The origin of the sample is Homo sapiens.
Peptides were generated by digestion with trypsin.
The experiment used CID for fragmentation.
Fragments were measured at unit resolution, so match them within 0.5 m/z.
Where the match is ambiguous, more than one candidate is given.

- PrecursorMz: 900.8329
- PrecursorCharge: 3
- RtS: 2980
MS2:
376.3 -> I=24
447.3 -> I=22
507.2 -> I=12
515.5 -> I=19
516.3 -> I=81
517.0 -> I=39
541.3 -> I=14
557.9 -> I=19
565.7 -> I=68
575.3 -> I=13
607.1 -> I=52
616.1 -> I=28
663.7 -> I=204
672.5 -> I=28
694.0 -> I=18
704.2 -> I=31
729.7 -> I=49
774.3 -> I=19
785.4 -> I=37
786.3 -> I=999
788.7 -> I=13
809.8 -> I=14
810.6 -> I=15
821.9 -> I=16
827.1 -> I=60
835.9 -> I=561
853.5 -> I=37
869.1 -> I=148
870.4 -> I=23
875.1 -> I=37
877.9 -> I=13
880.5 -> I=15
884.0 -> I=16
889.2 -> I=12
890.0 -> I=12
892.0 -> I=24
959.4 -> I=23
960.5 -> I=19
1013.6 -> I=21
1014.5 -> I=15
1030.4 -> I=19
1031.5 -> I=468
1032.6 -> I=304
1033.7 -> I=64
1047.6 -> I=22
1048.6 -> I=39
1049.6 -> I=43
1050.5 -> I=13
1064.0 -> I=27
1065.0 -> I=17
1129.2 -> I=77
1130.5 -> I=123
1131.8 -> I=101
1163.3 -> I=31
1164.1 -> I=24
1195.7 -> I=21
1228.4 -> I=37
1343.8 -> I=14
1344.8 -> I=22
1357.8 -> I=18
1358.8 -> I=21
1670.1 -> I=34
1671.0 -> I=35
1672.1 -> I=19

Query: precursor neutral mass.
With 1.00728 as the proton mass, (m/z − 1.00728) × 3 = 2699.477 Da.

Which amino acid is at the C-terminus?
Lysine (K)

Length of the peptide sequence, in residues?
Residue count: 22.

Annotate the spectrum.
376.3 is y1 +K[TMT6plex] | 447.3 is y2 +A | 704.2 is y4 +EQ | 1031.5 is y7 +PTE | 516.3 is y7(2+) | 1130.5 is y8 +V | 959.4 is b8 | 1343.8 is b12 | 672.5 is b12(2+) | 1670.1 is b15 +NLV | 1163.3 is b21(2+) | 875.1 is b16-H2O(2+) | 663.7 is b12-H2O(2+) or b12-NH3(2+) | 786.3 is y12(2+) or b14(2+) | 835.9 is y13(2+) or b15(2+) | 1032.6 is y7+i

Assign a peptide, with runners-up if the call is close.
[TMT6plex]-ASTDVAGQAVTINLVPTEEQAK[TMT6plex] [firm]